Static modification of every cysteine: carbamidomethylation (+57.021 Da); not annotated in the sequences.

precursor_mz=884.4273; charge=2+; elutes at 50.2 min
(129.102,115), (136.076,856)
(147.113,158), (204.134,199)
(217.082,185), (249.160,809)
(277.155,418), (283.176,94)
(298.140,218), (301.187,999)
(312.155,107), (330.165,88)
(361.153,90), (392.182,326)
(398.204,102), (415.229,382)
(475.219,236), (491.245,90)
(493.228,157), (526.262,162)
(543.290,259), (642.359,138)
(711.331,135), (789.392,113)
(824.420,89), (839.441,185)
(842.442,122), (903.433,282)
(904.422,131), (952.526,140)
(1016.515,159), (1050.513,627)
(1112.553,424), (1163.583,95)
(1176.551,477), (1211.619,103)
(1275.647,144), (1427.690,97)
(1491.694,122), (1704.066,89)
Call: YLDTVCLNM[Oxidation]VQNPGK
Probability correct: 99%
Modifications: oxidation on M9; Calculated monoisotopic mass: 1766.8331 Da; Share of listed intensity explained: 82%; Backbone bonds with an ion: 13 of 14; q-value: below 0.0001; Protein match: Probable isocitrate dehydrogenase [NAD] subunit alpha, mitochondrial (Idh3a, Q9VWH4); Protein positions: 247-261; Observed mass: 1766.840 Da; Order taken from the database: Y1-L2
Fragment ions:
(129.102,115) y1-H2O, (136.076,856) Y immonium
(147.113,158) y1, (204.134,199) y2
(217.082,185) int. DT, (249.160,809) a2
(277.155,418) b2, (283.176,94) y3-H2O
(298.140,218) unassigned, (301.187,999) y3
(312.155,107) int. LDT-H2O, (330.165,88) int. LDT
(361.153,90) int. TVC, (392.182,326) b3
(398.204,102) y4-NH3, (415.229,382) y4
(475.219,236) b4-H2O, (491.245,90) unassigned
(493.228,157) b4, (526.262,162) y5-NH3
(543.290,259) y5, (642.359,138) y6
(711.331,135) unassigned, (789.392,113) y7
(824.420,89) unassigned, (839.441,185) y8-CH4SO
(842.442,122) unassigned, (903.433,282) y8
(904.422,131) unassigned, (952.526,140) y9-CH4SO
(1016.515,159) y9, (1050.513,627) unassigned
(1112.553,424) y10-CH4SO, (1163.583,95) unassigned
(1176.551,477) y10, (1211.619,103) y11-CH4SO
(1275.647,144) unassigned, (1427.690,97) y13-CH4SO
(1491.694,122) y13, (1704.066,89) unassigned

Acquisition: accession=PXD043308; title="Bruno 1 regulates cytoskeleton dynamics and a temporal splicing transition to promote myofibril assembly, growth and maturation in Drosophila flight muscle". The biological material was derived from Drosophila melanogaster. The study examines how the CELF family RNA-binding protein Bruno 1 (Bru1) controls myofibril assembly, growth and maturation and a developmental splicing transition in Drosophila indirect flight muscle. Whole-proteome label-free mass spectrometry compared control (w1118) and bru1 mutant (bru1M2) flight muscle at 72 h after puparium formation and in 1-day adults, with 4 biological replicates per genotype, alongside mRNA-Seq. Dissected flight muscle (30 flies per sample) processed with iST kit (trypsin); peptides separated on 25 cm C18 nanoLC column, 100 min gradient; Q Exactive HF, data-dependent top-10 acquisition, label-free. The sample: material: flight muscle. Proteins were digested with trypsin. Acquisition details: instrument Q Exactive HF, fragmentation HCD.